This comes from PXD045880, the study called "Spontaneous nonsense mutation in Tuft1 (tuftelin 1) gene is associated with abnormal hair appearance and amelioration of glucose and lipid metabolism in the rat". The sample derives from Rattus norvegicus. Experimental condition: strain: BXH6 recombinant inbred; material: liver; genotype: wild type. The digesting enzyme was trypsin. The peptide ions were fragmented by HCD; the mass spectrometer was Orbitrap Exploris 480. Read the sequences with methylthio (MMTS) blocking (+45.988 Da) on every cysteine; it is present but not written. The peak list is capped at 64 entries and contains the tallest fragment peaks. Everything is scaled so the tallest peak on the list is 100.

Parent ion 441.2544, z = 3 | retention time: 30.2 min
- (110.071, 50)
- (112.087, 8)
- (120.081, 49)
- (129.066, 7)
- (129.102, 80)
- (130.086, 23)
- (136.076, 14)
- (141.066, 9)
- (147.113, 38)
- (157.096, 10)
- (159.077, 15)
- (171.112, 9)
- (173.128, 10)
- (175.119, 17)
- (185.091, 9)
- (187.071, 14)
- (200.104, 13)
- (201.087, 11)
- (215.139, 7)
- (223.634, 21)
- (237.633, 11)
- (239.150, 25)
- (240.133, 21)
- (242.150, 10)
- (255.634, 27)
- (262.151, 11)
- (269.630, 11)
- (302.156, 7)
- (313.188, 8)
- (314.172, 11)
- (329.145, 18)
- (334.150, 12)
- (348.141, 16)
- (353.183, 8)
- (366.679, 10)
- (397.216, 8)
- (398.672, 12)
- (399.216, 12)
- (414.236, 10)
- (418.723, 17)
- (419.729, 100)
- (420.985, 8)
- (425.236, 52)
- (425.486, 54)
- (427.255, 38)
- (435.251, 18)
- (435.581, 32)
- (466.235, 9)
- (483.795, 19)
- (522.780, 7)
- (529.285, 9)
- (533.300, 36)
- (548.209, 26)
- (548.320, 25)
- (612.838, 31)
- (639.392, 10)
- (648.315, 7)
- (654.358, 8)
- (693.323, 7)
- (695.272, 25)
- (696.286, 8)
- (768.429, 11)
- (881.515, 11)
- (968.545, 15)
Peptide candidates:
- QKPSLEEHIIK | 99%
Calculated monoisotopic mass: 1320.7402 Da
Precursor error: +0.9 ppm
Explained intensity: 36%
Bonds covered: 6 of 10
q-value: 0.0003
Neutral mass: 1320.741 Da
Order not shown by the fragments: Q1-K2, E7-I10
Matched peaks: 110.071 -> H immonium, 120.081 -> b2-H2O²⁺, 129.102 -> y1-H2O, 130.086 -> y1-NH3, 147.113 -> y1, 239.150 -> b2-H2O, 240.133 -> b2-NH3, 313.188 -> internal KPS, 435.251 -> prec-H2O³⁺, 435.581 -> prec-NH3³⁺, 466.235 -> b8-H2O²⁺, 522.780 -> b9-H2O²⁺, 533.300 -> y9²⁺, 639.392 -> y5, 693.323 -> internal PSLEEH, 768.429 -> y6, 881.515 -> y7, 968.545 -> y8